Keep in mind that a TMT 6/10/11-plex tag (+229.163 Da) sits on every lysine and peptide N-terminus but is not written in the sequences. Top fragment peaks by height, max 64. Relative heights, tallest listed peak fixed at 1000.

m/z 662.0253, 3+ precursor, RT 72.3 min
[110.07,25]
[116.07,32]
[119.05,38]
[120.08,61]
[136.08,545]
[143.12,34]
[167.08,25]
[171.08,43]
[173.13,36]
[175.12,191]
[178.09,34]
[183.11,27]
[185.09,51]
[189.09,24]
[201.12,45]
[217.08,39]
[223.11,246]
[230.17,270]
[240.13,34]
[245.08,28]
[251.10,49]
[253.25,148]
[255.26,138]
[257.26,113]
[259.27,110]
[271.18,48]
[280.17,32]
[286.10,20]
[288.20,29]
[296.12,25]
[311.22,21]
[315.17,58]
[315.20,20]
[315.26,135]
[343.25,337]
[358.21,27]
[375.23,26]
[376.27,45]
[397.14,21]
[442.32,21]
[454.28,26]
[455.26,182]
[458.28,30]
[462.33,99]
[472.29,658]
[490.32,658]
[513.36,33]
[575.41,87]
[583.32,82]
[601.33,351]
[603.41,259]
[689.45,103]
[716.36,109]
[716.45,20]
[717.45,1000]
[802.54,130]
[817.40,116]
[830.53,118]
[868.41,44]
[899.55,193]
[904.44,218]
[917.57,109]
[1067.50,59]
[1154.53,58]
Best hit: LFIGGISYSTDEPSLR (confidence 99%)
Mods: only the fixed ones | Chemical formula: C87[13C]4H143N20[15N]O28 | Explained intensity: 87% | Bond coverage: 14 of 15 | Protein match: RRM domain-containing protein (KIW84_041568, A0A9D4XA74) | Position in protein: 44-59 | Observed mass: 1983.054 Da
Interpreted peaks:
mz,ion
717.45,b5
472.29,y4
490.32,b2
136.08,Y immonium
601.33,y5
343.25,b1
230.17,intact tag
603.41,b3
223.11,internal SY-CO
904.44,y8
899.55,b7-H2O
175.12,y1
455.26,y4-NH3
315.26,a1
802.54,a6
830.53,b6
817.40,y7
917.57,b7
716.36,y6
689.45,a5
462.33,a2
575.41,a3
583.32,y5-H2O
120.08,F immonium
1067.50,y9
315.17,internal GGIS
1154.53,y10
185.09,internal PS
251.10,internal SY
271.18,y2-NH3
201.12,internal IS
171.08,internal ST-H2O
217.08,internal TD
173.13,internal IS-CO
288.20,y2
245.08,internal DE
358.21,y3-NH3
183.11,internal IS-H2O
454.28,y4-H2O
375.23,y3
167.08,internal PS-H2O
189.09,internal ST

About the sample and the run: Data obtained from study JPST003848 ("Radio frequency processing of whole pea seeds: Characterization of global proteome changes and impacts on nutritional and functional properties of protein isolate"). Sampled organism(s): Lathyrus oleraceus subsp. oleraceus. Protein isolate from pea seeds, TMT labelling, fractionation into 8 fractions per plex, LC-MS/MS on Q Exactive. enzyme=trypsin. Source instrument: Q Exactive.